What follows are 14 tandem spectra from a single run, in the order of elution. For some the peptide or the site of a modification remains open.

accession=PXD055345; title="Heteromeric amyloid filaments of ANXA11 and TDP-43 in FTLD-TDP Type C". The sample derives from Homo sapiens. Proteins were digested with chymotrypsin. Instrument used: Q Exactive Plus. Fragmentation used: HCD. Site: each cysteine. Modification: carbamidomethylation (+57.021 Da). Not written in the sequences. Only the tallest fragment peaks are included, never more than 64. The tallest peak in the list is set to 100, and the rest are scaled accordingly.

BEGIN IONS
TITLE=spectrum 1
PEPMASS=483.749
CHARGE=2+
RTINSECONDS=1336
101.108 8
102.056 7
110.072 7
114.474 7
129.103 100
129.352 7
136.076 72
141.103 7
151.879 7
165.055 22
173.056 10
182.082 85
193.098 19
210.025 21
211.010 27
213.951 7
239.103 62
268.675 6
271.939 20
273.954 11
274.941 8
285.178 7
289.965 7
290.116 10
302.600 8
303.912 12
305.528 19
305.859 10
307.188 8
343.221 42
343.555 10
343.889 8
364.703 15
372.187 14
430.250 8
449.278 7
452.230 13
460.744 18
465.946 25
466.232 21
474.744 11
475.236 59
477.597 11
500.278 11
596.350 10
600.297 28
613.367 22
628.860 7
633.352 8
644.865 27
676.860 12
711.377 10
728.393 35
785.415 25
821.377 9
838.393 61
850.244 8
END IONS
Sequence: KGDKALDGY
Assignment confidence: good, 90%
Elemental formula: C42H67N11O15; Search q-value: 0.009; Stretches of unproven order: G2-A5
Peaks accounted for: 101.11 [a1], 136.08 [imm Y], 173.06 [int(GD)], 182.08 [y1], 239.10 [y2], 307.19 [b6(2+)], 364.70 [b7(2+)], 372.19 [int(GDKA)], 474.74 [p-18(2+)], 475.24 [p-17(2+)], 500.28 [b5], 613.37 [b6], 711.38 [b7-17], 728.39 [b7], 785.42 [b8], 821.38 [y8-17], 838.39 [y8]

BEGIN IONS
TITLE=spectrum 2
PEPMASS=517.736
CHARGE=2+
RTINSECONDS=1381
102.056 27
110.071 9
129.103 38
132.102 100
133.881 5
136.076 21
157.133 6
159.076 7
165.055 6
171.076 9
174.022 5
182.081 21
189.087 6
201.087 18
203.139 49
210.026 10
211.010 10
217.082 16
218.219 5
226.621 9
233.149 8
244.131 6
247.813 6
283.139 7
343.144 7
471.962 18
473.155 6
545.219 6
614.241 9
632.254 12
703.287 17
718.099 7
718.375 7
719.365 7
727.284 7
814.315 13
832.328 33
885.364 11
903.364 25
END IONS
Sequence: GKDEDSAEAL
Assignment confidence: good, 95%
Elemental formula: C41H67N11O20; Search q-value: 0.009; Taxon: Homo sapiens; Stretches of unproven order: G1-D5
Peaks accounted for: 102.06 [imm E], 132.10 [y1], 159.08 [int(SA)], 201.09 [int(AE)], 203.14 [y2], 283.14 [b3-18], 343.14 [b7-18(2+)], 545.22 [b5], 614.24 [b6-18], 632.25 [b6], 703.29 [b7], 814.32 [b8-18], 832.33 [b8], 885.36 [b9-18], 903.36 [b9]

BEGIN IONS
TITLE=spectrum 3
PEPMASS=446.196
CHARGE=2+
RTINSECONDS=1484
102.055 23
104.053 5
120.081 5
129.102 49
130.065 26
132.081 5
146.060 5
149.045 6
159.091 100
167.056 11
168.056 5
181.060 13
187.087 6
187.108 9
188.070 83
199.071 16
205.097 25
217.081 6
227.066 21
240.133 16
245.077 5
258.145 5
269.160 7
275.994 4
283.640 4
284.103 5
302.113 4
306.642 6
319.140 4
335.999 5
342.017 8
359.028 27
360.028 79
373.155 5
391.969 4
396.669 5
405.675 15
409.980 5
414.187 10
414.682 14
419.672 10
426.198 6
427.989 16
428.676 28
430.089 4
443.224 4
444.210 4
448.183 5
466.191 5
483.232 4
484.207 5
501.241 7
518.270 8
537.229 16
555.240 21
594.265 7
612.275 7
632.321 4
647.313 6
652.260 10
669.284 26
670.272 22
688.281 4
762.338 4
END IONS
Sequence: EDEKANW
Assignment confidence: good, 95%
Elemental formula: C38H54N10O15; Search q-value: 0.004; Taxon: Homo sapiens; Stretches of unproven order: K4-A5
Peaks accounted for: 102.06 [a1], 159.09 [imm W], 187.09 [y1-18], 205.10 [y1], 217.08 [a2], 227.07 [b2-18], 245.08 [b2], 302.11 [y2-17], 319.14 [y2], 443.22 [int(EKAN)], 444.21 [int(DEKA)], 484.21 [b4-18], 501.24 [y4-17], 518.27 [y4], 555.24 [b5-18], 647.31 [y5], 669.28 [b6-18], 670.27 [b6-17], 762.34 [y6]

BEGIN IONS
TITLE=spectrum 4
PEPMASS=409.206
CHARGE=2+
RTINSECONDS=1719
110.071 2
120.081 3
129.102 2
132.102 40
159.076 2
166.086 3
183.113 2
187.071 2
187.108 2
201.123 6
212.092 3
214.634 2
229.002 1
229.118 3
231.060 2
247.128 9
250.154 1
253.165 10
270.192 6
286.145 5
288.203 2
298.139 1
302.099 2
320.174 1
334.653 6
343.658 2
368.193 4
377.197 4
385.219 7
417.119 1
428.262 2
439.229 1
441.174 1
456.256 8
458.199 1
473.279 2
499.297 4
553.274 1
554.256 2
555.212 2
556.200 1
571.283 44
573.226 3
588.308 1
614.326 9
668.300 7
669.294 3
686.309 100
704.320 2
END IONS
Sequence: LRDADDL
Assignment confidence: good, 90%
Elemental formula: C33H56N10O14; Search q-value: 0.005; Taxon: Homo sapiens; Stretches of unproven order: none
Peaks accounted for: 132.10 [y1], 159.08 [int(DA-28)], 187.07 [int(DA)], 229.12 [y2-18], 231.06 [int(DD)], 247.13 [y2], 253.17 [b2-17], 270.19 [b2], 286.15 [b5(2+)], 302.10 [int(DAD)], 334.65 [b6-18(2+)], 343.66 [b6(2+)], 368.19 [b3-17], 385.22 [b3], 428.26 [a4], 439.23 [b4-17], 456.26 [b4], 458.20 [int(RDAD)], 553.27 [b5-18], 554.26 [b5-17], 571.28 [b5], 668.30 [b6-18], 686.31 [b6], 704.32 [y6]

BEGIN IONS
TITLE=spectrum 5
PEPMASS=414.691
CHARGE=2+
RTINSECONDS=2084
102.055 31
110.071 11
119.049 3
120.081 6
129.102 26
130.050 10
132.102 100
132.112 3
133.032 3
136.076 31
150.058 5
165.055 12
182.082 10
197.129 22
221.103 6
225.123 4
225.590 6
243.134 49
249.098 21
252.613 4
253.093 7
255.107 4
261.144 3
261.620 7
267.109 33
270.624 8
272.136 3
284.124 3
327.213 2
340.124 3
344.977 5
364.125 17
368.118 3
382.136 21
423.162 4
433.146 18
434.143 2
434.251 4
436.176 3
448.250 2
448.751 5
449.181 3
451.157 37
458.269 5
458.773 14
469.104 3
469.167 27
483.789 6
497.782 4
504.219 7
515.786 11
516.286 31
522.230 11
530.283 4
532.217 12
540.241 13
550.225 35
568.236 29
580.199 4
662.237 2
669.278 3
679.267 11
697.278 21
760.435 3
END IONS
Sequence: EHDSVEL
Assignment confidence: good, 90%
Elemental formula: C34H53N9O15; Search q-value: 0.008; Taxon: Homo sapiens; Stretches of unproven order: E1-H2
Peaks accounted for: 102.06 [a1], 110.07 [imm H], 132.10 [y1], 243.13 [y2-18], 249.10 [b2-18], 253.09 [int(HD)], 261.14 [y2], 267.11 [b2], 340.12 [int(HDS)], 364.13 [b3-18], 382.14 [b3], 451.16 [b4-18], 469.17 [b4], 540.24 [a5], 550.23 [b5-18], 568.24 [b5], 679.27 [b6-18], 697.28 [b6]

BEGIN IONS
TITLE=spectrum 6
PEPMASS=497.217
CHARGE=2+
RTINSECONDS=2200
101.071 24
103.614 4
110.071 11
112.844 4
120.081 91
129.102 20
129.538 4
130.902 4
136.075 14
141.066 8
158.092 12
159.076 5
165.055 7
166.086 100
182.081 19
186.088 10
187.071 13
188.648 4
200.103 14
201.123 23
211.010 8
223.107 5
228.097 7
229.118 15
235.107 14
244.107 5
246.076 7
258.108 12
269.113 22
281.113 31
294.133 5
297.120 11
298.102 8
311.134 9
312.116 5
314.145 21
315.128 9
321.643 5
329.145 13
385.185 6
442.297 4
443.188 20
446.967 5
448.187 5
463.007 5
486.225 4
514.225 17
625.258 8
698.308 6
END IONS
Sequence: NAQEAQADF
Assignment confidence: good, 95%
Elemental formula: C41H60N12O17; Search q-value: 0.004; Taxon: Homo sapiens; Stretches of unproven order: N1-A2, Q6-A7
Peaks accounted for: 101.07 [imm Q], 120.08 [imm F], 158.09 [a2], 159.08 [int(AD-28)], 166.09 [y1], 186.09 [b2], 187.07 [int(AD)], 200.10 [int(AQ)], 258.11 [int(QE)], 281.11 [y2], 297.12 [b3-17], 311.13 [int(AQE-18)], 314.15 [b3], 315.13 [int(QAD)], 329.15 [int(AQE)], 443.19 [b4], 514.23 [b5], 625.26 [b6-17]

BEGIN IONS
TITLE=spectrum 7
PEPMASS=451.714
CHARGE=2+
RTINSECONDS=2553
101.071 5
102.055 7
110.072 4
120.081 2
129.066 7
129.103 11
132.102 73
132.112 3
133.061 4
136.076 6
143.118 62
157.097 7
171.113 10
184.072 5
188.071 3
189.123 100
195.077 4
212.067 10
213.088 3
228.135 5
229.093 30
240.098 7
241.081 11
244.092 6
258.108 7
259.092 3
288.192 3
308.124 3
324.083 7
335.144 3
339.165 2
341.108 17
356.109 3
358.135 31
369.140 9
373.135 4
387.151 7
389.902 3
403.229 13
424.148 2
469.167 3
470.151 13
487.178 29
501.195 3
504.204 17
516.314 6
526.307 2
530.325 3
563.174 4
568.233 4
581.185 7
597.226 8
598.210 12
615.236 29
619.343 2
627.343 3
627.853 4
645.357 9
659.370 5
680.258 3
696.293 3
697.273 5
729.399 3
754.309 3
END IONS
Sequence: NNEEQVGL
Assignment confidence: good, 95%
Elemental formula: C36H59N11O16; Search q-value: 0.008; Stretches of unproven order: none
Peaks accounted for: 101.07 [imm Q], 102.06 [imm E], 129.10 [int(VG-28)], 132.10 [y1], 157.10 [int(VG)], 171.11 [y2-18], 189.12 [y2], 212.07 [b2-17], 228.14 [int(QV)], 229.09 [b2], 240.10 [int(EQ-18)], 241.08 [int(EE-18)], 244.09 [int(NE)], 258.11 [int(EQ)], 259.09 [int(EE)], 288.19 [y3], 341.11 [b3-17], 358.14 [b3], 369.14 [int(EEQ-18)], 373.14 [int(NEE)], 387.15 [int(EEQ)], 469.17 [b4-18], 470.15 [b4-17], 487.18 [b4], 501.20 [int(NEEQ)], 597.23 [b5-18], 598.21 [b5-17], 615.24 [b5], 696.29 [b6-18], 697.27 [b6-17]

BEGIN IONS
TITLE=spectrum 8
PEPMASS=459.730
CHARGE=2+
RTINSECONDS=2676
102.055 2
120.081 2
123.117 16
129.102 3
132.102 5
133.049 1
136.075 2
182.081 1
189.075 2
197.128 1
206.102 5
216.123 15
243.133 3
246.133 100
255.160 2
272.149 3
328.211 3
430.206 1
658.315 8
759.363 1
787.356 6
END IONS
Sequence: SARDLDEL
Assignment confidence: good, 90%
Elemental formula: C37H63N11O16; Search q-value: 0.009; Taxon: Homo sapiens; Stretches of unproven order: S1-D4
Peaks accounted for: 102.06 [imm E], 132.10 [y1], 243.13 [y2-18], 272.15 [b5(2+)], 430.21 [b4], 658.32 [b6], 759.36 [a7], 787.36 [b7]

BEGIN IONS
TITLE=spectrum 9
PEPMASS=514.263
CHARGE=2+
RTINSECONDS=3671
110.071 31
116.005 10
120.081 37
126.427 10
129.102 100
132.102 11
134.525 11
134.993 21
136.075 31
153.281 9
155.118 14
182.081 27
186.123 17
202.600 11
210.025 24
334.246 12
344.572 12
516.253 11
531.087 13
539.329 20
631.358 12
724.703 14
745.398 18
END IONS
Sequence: none found

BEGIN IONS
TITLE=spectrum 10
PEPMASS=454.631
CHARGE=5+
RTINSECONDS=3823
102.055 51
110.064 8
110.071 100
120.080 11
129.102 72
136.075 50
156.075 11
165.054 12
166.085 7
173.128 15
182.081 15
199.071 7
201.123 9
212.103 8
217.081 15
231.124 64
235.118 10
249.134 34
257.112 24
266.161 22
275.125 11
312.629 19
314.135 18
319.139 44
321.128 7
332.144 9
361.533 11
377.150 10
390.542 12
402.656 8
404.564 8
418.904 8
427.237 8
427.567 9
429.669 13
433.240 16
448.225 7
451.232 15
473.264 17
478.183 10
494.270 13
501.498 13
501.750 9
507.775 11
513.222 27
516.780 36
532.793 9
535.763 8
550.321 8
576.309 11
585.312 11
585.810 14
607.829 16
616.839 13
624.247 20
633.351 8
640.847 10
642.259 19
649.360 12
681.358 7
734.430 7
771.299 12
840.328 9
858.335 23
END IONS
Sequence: no confident match

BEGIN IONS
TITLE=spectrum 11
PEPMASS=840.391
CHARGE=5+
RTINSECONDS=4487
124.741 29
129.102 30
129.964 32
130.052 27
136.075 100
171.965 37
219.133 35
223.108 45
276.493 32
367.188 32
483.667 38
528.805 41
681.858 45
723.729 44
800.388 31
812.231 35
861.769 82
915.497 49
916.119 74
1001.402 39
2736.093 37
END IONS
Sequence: unassigned

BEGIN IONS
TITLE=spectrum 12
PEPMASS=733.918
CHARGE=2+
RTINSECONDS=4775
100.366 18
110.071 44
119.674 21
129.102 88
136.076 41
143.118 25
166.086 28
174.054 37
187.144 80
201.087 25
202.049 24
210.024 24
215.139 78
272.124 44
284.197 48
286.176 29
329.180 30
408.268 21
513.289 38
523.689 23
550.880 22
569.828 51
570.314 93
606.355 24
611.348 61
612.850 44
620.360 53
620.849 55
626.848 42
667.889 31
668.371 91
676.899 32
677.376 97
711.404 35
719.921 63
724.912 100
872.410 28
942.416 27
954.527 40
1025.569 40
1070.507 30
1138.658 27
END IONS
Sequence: unknown

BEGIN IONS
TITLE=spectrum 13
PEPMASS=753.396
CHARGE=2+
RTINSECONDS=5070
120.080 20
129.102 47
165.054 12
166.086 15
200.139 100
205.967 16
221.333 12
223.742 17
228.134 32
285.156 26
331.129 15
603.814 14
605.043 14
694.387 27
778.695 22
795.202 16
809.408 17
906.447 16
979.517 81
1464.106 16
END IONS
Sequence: not identified

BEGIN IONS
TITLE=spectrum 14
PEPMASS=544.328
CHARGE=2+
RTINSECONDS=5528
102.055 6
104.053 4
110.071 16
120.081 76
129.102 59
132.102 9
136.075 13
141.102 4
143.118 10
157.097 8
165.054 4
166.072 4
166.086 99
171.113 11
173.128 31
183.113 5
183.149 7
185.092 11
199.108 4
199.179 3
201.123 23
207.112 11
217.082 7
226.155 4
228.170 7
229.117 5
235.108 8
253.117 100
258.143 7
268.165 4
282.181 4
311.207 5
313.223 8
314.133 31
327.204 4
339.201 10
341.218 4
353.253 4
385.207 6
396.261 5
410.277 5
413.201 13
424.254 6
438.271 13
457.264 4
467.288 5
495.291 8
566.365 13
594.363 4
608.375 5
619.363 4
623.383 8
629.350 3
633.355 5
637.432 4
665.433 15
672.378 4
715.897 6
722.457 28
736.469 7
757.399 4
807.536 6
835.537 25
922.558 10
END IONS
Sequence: VKGPIAVGISF
Assignment confidence: good, 95%
Elemental formula: C52H86N12O13; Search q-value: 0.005; Taxon: Homo sapiens; Stretches of unproven order: V1-K2, G3-A6
Peaks accounted for: 120.08 [imm F], 129.10 [int(VG-28)], 143.12 [int(AV-28)], 157.10 [int(VG)], 166.09 [y1], 171.11 [int(AV)], 173.13 [int(IS-28)], 183.11 [int(IS-18)], 201.12 [int(IS)], 228.17 [b2], 235.11 [y2-18], 253.12 [y2], 258.14 [int(GIS)], 268.17 [b3-17], 282.18 [int(PIA)], 339.20 [int(GPIA)], 341.22 [int(IAVG)], 396.26 [int(KGPI)], 438.27 [int(PIAVG)], 566.37 [b6], 665.43 [b7], 722.46 [b8], 835.54 [b9]